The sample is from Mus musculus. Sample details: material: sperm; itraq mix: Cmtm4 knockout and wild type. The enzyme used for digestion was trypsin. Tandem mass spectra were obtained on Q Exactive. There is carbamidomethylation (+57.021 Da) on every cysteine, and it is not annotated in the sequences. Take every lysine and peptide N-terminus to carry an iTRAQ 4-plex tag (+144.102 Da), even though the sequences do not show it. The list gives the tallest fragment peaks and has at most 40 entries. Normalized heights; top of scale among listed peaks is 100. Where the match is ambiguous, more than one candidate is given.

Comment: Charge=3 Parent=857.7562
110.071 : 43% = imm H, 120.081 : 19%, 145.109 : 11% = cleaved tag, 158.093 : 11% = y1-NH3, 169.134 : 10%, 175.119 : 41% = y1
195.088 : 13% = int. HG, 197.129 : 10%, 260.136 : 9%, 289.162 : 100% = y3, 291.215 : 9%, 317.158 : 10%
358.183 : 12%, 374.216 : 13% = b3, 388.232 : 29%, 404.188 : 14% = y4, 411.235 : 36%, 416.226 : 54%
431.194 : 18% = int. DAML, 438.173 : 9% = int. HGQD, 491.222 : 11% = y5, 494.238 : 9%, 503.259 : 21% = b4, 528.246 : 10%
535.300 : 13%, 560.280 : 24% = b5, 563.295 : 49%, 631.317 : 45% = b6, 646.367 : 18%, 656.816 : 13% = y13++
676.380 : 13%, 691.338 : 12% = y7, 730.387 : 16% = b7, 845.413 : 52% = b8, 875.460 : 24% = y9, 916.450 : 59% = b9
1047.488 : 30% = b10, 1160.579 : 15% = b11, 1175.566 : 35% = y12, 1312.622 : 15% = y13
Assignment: GTAEGAVDAMLVHGQDAITVSN[Deamidated]GGR, 99%
PTMs: deamidation on N22
Error: -1.9 ppm
Share of listed intensity explained: 68%
Protein's organism: Mus musculus
Precursor neutral mass: 2570.247 Da
Order not shown by the fragments: G1-A3, G14-D16, A17-I18, T19-V20